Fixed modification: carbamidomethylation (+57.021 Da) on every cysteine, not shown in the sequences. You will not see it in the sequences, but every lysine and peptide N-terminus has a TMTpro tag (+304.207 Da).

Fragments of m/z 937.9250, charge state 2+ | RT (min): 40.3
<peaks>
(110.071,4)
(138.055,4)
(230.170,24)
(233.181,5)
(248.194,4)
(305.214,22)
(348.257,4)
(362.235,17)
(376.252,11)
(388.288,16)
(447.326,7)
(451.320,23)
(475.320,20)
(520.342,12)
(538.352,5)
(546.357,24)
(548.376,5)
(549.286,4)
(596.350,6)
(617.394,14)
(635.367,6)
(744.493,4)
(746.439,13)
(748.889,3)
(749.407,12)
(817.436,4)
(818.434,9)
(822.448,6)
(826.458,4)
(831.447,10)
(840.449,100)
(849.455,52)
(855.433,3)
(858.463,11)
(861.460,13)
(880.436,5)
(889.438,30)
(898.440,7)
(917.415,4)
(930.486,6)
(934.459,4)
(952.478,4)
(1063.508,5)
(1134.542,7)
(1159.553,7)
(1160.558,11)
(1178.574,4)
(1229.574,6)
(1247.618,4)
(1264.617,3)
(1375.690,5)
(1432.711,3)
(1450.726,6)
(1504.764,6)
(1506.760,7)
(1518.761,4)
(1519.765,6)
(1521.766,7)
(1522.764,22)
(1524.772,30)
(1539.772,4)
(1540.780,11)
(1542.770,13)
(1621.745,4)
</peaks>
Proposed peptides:
1) GLAAEDS[Phospho]GGDS[Phospho]K, 99%
Formula: C59[13C]14H123N15[15N]4O33P2 | Calculated mass: 1873.8357 Da | Precursor error: -0.1 ppm | Cleavages seen: 7 of 11 | From protein: N-alpha-acetyltransferase 10 (NAA10, P41227) | Protein positions: 199-210 | Order not shown by the fragments: S7-S11
Assigned peaks: 451.320 (y1) | 362.235 (b1) | 475.320 (b2) | 546.357 (b3) | 617.394 (b4) | 746.439 (b5) | 861.460 (b6) | 520.342 (y2-H3PO4) | 635.367 (y3-H3PO4) | 749.407 (y5-H3PO4) | 930.486 (b7-H3PO4) | 1159.553 (b10-H3PO4) | 447.326 (a2) | 305.214 (tag ion)

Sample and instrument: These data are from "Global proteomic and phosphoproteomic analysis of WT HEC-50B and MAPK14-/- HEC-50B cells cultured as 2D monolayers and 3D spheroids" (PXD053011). The sample was obtained from Homo sapiens. CSK lysis, reduction/alkylation, LysC/trypsin digestion, TMTpro 16plex labelling, pooling, high pH reversed-phase fractionation, Fe-NTA phosphopeptide enrichment; nanoLC on Aurora C18, 100 min gradient, Orbitrap Exploris 480 turboTMTpro, HCD. Sample conditions: strain: HEC-50B; material: cells; time: 12 days culture; extract: phosphopeptides (Fe-NTA enrichment); mixed conditions: wild type and MAPK14 knockout, 2D monolayer and 3D spheroid; fraction: 1. Cleaved with trypsin. Spectra were recorded on Orbitrap Exploris 480 using HCD fragmentation.